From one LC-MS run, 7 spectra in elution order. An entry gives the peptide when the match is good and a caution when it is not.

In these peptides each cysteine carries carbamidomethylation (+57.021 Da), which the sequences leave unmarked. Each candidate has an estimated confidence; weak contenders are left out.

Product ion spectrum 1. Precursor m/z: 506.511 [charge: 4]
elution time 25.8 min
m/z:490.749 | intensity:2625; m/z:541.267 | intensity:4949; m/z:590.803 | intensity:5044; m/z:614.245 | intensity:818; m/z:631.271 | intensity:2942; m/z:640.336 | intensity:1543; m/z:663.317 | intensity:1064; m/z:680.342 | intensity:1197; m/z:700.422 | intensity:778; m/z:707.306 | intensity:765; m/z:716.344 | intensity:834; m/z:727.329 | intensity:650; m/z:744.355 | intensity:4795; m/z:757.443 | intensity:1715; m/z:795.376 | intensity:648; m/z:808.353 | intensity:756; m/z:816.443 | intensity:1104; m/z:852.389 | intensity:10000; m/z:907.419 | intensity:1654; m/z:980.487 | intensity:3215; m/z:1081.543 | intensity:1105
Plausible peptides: {"TNDKGDLVVTKGDQYDVR": "probable, 90%"}
Calculated monoisotopic mass: 2022.0018 Da; Matched intensity: 84%; Measured neutral mass: 2022.015 Da
Assigned peaks:
m/z:490.749 | intensity:2625 | ann:y8++; m/z:541.267 | intensity:4949 | ann:y9++; m/z:590.803 | intensity:5044 | ann:y10++; m/z:614.245 | intensity:818 | ann:b6-NH3; m/z:631.271 | intensity:2942 | ann:b6; m/z:640.336 | intensity:1543 | ann:y11++; m/z:663.317 | intensity:1064 | ann:y5-NH3; m/z:680.342 | intensity:1197 | ann:y5; m/z:700.422 | intensity:778 | ann:none; m/z:707.306 | intensity:765 | ann:none; m/z:716.344 | intensity:834 | ann:none; m/z:727.329 | intensity:650 | ann:b7-NH3; m/z:744.355 | intensity:4795 | ann:b7; m/z:757.443 | intensity:1715 | ann:none; m/z:795.376 | intensity:648 | ann:y6; m/z:808.353 | intensity:756 | ann:none; m/z:816.443 | intensity:1104 | ann:none; m/z:852.389 | intensity:10000 | ann:y7; m/z:907.419 | intensity:1654 | ann:none; m/z:980.487 | intensity:3215 | ann:y8; m/z:1081.543 | intensity:1105 | ann:y9

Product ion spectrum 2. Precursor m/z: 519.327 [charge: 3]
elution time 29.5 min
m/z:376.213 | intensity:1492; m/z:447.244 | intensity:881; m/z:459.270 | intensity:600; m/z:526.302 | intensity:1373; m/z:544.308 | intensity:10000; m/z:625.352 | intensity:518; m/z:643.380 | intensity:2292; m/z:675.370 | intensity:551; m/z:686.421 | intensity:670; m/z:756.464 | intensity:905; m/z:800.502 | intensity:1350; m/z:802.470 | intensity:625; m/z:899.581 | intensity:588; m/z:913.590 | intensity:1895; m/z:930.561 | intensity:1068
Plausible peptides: {"KVKVPTFLVPATQK": "probable, 90%"}
Calculated monoisotopic mass: 1554.9497 Da; Matched intensity: 78%; Measured neutral mass: 1554.959 Da
Assigned peaks:
m/z:376.213 | intensity:1492 | ann:y3; m/z:447.244 | intensity:881 | ann:none; m/z:459.270 | intensity:600 | ann:none; m/z:526.302 | intensity:1373 | ann:y5-H2O; m/z:544.308 | intensity:10000 | ann:y5; m/z:625.352 | intensity:518 | ann:none; m/z:643.380 | intensity:2292 | ann:y6; m/z:675.370 | intensity:551 | ann:none; m/z:686.421 | intensity:670 | ann:none; m/z:756.464 | intensity:905 | ann:y7; m/z:800.502 | intensity:1350 | ann:b7; m/z:802.470 | intensity:625 | ann:none; m/z:899.581 | intensity:588 | ann:none; m/z:913.590 | intensity:1895 | ann:b8; m/z:930.561 | intensity:1068 | ann:none

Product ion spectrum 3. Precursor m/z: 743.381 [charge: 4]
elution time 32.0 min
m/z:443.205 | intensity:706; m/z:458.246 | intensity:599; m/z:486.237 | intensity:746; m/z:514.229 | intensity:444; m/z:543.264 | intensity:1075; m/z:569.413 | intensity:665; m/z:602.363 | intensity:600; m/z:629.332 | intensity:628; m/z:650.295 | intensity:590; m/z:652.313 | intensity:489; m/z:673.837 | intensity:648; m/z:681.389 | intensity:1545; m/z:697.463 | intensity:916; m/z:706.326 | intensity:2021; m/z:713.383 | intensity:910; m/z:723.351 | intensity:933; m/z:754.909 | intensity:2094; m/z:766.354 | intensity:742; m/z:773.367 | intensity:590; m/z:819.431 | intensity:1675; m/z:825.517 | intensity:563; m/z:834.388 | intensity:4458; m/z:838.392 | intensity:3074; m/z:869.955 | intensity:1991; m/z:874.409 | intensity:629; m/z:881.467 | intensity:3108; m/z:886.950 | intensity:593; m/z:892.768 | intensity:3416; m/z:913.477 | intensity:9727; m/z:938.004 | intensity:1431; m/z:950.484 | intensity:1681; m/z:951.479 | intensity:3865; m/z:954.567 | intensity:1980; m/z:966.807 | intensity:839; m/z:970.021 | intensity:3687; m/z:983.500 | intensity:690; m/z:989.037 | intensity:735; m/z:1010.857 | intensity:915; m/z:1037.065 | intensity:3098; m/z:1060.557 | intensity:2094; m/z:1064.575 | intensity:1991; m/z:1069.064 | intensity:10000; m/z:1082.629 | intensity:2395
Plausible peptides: {"MPSAVGYQPTLSTEM(ox)GTLQERITSTKK": "probable, 90%"}
Calculated monoisotopic mass: 2969.4838 Da; Matched intensity: 56%; Protein: ATP synthase subunit beta, chloroplastic (atpB, P19366); Measured neutral mass: 2969.495 Da
Assigned peaks:
m/z:443.205 | intensity:706 | ann:none; m/z:458.246 | intensity:599 | ann:a5; m/z:486.237 | intensity:746 | ann:b5; m/z:514.229 | intensity:444 | ann:none; m/z:543.264 | intensity:1075 | ann:b6; m/z:569.413 | intensity:665 | ann:none; m/z:602.363 | intensity:600 | ann:y10++; m/z:629.332 | intensity:628 | ann:none; m/z:650.295 | intensity:590 | ann:none; m/z:652.313 | intensity:489 | ann:none; m/z:673.837 | intensity:648 | ann:none; m/z:681.389 | intensity:1545 | ann:y12++; m/z:697.463 | intensity:916 | ann:none; m/z:706.326 | intensity:2021 | ann:b7; m/z:713.383 | intensity:910 | ann:none; m/z:723.351 | intensity:933 | ann:none; m/z:754.909 | intensity:2094 | ann:y13++; m/z:766.354 | intensity:742 | ann:none; m/z:773.367 | intensity:590 | ann:none; m/z:819.431 | intensity:1675 | ann:y14++; m/z:825.517 | intensity:563 | ann:none; m/z:834.388 | intensity:4458 | ann:b8; m/z:838.392 | intensity:3074 | ann:none; m/z:869.955 | intensity:1991 | ann:y15++; m/z:874.409 | intensity:629 | ann:none; m/z:881.467 | intensity:3108 | ann:none; m/z:886.950 | intensity:593 | ann:none; m/z:892.768 | intensity:3416 | ann:none; m/z:913.477 | intensity:9727 | ann:y16++; m/z:938.004 | intensity:1431 | ann:none; m/z:950.484 | intensity:1681 | ann:none; m/z:951.479 | intensity:3865 | ann:none; m/z:954.567 | intensity:1980 | ann:none; m/z:966.807 | intensity:839 | ann:none; m/z:970.021 | intensity:3687 | ann:y17++; m/z:983.500 | intensity:690 | ann:none; m/z:989.037 | intensity:735 | ann:none; m/z:1010.857 | intensity:915 | ann:none; m/z:1037.065 | intensity:3098 | ann:y19-CH4SO++; m/z:1060.557 | intensity:2094 | ann:y19-NH3++; m/z:1064.575 | intensity:1991 | ann:none; m/z:1069.064 | intensity:10000 | ann:y19++; m/z:1082.629 | intensity:2395 | ann:none

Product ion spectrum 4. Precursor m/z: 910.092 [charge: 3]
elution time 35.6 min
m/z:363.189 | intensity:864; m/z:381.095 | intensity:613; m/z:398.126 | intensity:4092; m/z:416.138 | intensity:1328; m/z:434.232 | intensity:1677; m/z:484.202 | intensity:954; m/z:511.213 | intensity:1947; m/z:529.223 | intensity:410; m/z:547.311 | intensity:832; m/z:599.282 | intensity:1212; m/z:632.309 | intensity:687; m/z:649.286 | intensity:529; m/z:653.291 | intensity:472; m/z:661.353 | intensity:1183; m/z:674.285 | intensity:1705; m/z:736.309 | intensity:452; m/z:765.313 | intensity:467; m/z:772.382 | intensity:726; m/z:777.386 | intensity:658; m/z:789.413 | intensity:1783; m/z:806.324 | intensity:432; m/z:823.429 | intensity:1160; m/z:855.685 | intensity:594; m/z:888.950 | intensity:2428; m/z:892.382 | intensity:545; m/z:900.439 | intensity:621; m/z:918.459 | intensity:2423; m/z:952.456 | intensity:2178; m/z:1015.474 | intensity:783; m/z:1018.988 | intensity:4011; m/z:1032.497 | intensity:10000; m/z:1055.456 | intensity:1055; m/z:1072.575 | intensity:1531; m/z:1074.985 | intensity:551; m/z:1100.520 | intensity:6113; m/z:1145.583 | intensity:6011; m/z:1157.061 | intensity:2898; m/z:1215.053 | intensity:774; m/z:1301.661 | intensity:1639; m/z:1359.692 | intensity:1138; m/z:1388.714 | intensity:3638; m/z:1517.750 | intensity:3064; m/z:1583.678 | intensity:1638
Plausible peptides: {"EGNDLYMEMKESGVINEQNLAESK": "possible, 50%", "EGNDLYMEMKESGVINEQNIAESK": "possible, 50%"}
Leucine and isoleucine cannot be told apart here.
Measured neutral mass: 2727.254 Da
Assigned peaks for the leading candidate:
m/z:363.189 | intensity:864 | ann:y3; m/z:381.095 | intensity:613 | ann:none; m/z:398.126 | intensity:4092 | ann:none; m/z:416.138 | intensity:1328 | ann:b4; m/z:434.232 | intensity:1677 | ann:none; m/z:484.202 | intensity:954 | ann:none; m/z:511.213 | intensity:1947 | ann:b5-H2O; m/z:529.223 | intensity:410 | ann:b5; m/z:547.311 | intensity:832 | ann:y5; m/z:599.282 | intensity:1212 | ann:none; m/z:632.309 | intensity:687 | ann:none; m/z:649.286 | intensity:529 | ann:none; m/z:653.291 | intensity:472 | ann:none; m/z:661.353 | intensity:1183 | ann:y6; m/z:674.285 | intensity:1705 | ann:b6-H2O; m/z:736.309 | intensity:452 | ann:none; m/z:765.313 | intensity:467 | ann:none; m/z:772.382 | intensity:726 | ann:y7-NH3; m/z:777.386 | intensity:658 | ann:none; m/z:789.413 | intensity:1783 | ann:y7; m/z:806.324 | intensity:432 | ann:none; m/z:823.429 | intensity:1160 | ann:y15++; m/z:855.685 | intensity:594 | ann:none; m/z:888.950 | intensity:2428 | ann:y16++; m/z:892.382 | intensity:545 | ann:none; m/z:900.439 | intensity:621 | ann:y8-H2O; m/z:918.459 | intensity:2423 | ann:y8; m/z:952.456 | intensity:2178 | ann:none; m/z:1015.474 | intensity:783 | ann:y9-NH3; m/z:1018.988 | intensity:4011 | ann:y18++; m/z:1032.497 | intensity:10000 | ann:y9; m/z:1055.456 | intensity:1055 | ann:none; m/z:1072.575 | intensity:1531 | ann:none; m/z:1074.985 | intensity:551 | ann:none; m/z:1100.520 | intensity:6113 | ann:y19++; m/z:1145.583 | intensity:6011 | ann:y10; m/z:1157.061 | intensity:2898 | ann:y20++; m/z:1215.053 | intensity:774 | ann:none; m/z:1301.661 | intensity:1639 | ann:y12; m/z:1359.692 | intensity:1138 | ann:none; m/z:1388.714 | intensity:3638 | ann:y13; m/z:1517.750 | intensity:3064 | ann:y14; m/z:1583.678 | intensity:1638 | ann:b14

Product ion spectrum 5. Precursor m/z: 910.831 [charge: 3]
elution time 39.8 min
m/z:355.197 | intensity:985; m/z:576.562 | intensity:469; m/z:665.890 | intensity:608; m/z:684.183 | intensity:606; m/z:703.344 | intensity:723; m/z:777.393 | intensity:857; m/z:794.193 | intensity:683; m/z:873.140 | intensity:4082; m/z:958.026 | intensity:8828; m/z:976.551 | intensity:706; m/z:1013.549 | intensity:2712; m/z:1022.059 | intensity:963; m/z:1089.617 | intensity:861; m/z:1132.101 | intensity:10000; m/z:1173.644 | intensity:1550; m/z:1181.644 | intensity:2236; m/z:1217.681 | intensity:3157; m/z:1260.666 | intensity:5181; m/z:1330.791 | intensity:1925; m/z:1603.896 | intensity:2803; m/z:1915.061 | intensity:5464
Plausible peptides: {"IPSAVGYQPTLASDLGALQERITTTK": "probable, 90%"}
Calculated monoisotopic mass: 2729.4600 Da; Matched intensity: 91%; Measured neutral mass: 2729.471 Da
Assigned peaks:
m/z:355.197 | intensity:985 | ann:PSAV internal; m/z:576.562 | intensity:469 | ann:none; m/z:665.890 | intensity:608 | ann:y12++; m/z:684.183 | intensity:606 | ann:none; m/z:703.344 | intensity:723 | ann:none; m/z:777.393 | intensity:857 | ann:none; m/z:794.193 | intensity:683 | ann:none; m/z:873.140 | intensity:4082 | ann:y25+++; m/z:958.026 | intensity:8828 | ann:y18++; m/z:976.551 | intensity:706 | ann:y8; m/z:1013.549 | intensity:2712 | ann:y19-NH3++; m/z:1022.059 | intensity:963 | ann:y19++; m/z:1089.617 | intensity:861 | ann:y9; m/z:1132.101 | intensity:10000 | ann:y21++; m/z:1173.644 | intensity:1550 | ann:none; m/z:1181.644 | intensity:2236 | ann:y22++; m/z:1217.681 | intensity:3157 | ann:y11; m/z:1260.666 | intensity:5181 | ann:y24++; m/z:1330.791 | intensity:1925 | ann:y12; m/z:1603.896 | intensity:2803 | ann:y15; m/z:1915.061 | intensity:5464 | ann:y18

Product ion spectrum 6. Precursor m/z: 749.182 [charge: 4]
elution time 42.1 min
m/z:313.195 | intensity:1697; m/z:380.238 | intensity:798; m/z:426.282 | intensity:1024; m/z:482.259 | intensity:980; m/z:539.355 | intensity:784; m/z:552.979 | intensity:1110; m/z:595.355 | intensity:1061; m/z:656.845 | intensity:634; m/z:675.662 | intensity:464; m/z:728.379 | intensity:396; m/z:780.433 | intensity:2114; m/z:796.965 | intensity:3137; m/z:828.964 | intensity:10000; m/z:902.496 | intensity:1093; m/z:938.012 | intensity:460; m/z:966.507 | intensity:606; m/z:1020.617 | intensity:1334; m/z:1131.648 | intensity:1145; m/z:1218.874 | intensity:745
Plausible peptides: {"IAQIIGPVLDVAFPPGKM(ox)PNIYNALVVK": "possible, 60%", "none of these": "possible, 40%"}
Measured neutral mass: 2992.699 Da
Assigned peaks:
m/z:313.195 | intensity:1697 | ann:none; m/z:380.238 | intensity:798 | ann:none; m/z:426.282 | intensity:1024 | ann:none; m/z:482.259 | intensity:980 | ann:none; m/z:539.355 | intensity:784 | ann:b5; m/z:552.979 | intensity:1110 | ann:y15+++; m/z:595.355 | intensity:1061 | ann:none; m/z:656.845 | intensity:634 | ann:none; m/z:675.662 | intensity:464 | ann:none; m/z:728.379 | intensity:396 | ann:none; m/z:780.433 | intensity:2114 | ann:y14++; m/z:796.965 | intensity:3137 | ann:y15-CH4SO++; m/z:828.964 | intensity:10000 | ann:y15++; m/z:902.496 | intensity:1093 | ann:y16++; m/z:938.012 | intensity:460 | ann:y17++; m/z:966.507 | intensity:606 | ann:none; m/z:1020.617 | intensity:1334 | ann:b10; m/z:1131.648 | intensity:1145 | ann:none; m/z:1218.874 | intensity:745 | ann:none

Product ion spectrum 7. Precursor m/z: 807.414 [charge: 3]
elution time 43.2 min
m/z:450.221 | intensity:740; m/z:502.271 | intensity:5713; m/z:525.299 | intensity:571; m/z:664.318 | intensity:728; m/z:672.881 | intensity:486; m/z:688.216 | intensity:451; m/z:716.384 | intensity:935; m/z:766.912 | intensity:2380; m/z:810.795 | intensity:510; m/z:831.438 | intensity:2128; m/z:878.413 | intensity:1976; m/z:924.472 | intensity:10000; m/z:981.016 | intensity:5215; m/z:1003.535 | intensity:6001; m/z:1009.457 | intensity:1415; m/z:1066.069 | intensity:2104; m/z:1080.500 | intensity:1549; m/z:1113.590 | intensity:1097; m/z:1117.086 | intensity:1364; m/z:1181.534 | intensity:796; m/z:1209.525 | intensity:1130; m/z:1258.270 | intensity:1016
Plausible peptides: {"GMTGLLWETSLLDPEEGIRFR": "probable, 90%"}
Calculated monoisotopic mass: 2419.2206 Da; Matched intensity: 71%; Measured neutral mass: 2419.220 Da
Assigned peaks:
m/z:450.221 | intensity:740 | ann:none; m/z:502.271 | intensity:5713 | ann:y8++; m/z:525.299 | intensity:571 | ann:none; m/z:664.318 | intensity:728 | ann:none; m/z:672.881 | intensity:486 | ann:none; m/z:688.216 | intensity:451 | ann:none; m/z:716.384 | intensity:935 | ann:y12++; m/z:766.912 | intensity:2380 | ann:y13++; m/z:810.795 | intensity:510 | ann:none; m/z:831.438 | intensity:2128 | ann:y14++; m/z:878.413 | intensity:1976 | ann:none; m/z:924.472 | intensity:10000 | ann:y15++; m/z:981.016 | intensity:5215 | ann:y16++; m/z:1003.535 | intensity:6001 | ann:y8; m/z:1009.457 | intensity:1415 | ann:none; m/z:1066.069 | intensity:2104 | ann:y18++; m/z:1080.500 | intensity:1549 | ann:none; m/z:1113.590 | intensity:1097 | ann:none; m/z:1117.086 | intensity:1364 | ann:none; m/z:1181.534 | intensity:796 | ann:none; m/z:1209.525 | intensity:1130 | ann:none; m/z:1258.270 | intensity:1016 | ann:none

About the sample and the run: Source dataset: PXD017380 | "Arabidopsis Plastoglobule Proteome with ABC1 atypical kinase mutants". Organism of origin: Arabidopsis thaliana. The protease here was trypsin. Spectra were acquired on Q Exactive.